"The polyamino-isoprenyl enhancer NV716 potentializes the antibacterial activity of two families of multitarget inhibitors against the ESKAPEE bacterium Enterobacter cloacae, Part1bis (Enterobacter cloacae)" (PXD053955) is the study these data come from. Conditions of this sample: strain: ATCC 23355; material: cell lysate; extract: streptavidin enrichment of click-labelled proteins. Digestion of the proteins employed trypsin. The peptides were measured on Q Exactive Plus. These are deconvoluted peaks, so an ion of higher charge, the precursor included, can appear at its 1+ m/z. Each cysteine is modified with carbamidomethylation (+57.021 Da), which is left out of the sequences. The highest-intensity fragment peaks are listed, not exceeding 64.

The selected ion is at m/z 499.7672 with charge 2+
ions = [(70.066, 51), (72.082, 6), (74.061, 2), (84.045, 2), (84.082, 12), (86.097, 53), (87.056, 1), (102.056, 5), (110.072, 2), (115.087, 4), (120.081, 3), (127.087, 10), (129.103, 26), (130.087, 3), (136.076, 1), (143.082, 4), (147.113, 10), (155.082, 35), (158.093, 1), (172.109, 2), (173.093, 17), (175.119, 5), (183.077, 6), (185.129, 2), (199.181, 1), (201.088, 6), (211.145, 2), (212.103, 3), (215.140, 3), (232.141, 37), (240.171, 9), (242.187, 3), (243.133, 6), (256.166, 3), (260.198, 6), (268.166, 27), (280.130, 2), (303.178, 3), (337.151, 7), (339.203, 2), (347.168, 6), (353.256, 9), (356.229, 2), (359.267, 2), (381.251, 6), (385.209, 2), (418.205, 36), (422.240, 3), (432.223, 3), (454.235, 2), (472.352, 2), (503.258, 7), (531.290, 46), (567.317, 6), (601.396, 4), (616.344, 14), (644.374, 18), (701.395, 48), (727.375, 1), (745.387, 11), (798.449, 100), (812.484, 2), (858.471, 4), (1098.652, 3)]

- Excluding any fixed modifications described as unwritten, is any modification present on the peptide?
  No modifications to list.

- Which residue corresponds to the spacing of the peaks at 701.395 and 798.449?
  It works out to 97.054, which fits proline (P) (residue mass 97.053).

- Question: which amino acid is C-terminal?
  Arginine, symbol R.

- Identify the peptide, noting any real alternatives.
  EAPGLIADGR (prob. 99%)

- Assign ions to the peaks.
  70.066 [immonium P], 84.045 [immonium E-H2O], 86.097 [immonium L/I], 102.056 [a1], 127.087 [internal-PG-CO], 155.082 [internal-PG], 158.093 [y1-NH3], 173.093 [a2], 175.119 [y1], 183.077 [b2-H2O], 185.129 [internal-IA], 201.088 [b2], 232.141 [y2], 268.166 [internal-PGL], 280.130 [b3-H2O], 337.151 [b4-H2O], 339.203 [internal-APGL], 347.168 [y3], 381.251 [internal-PGLI], 418.205 [y4], 531.290 [y5], 567.317 [internal-PGLIAD], 644.374 [y6], 701.395 [y7], 798.449 [y8]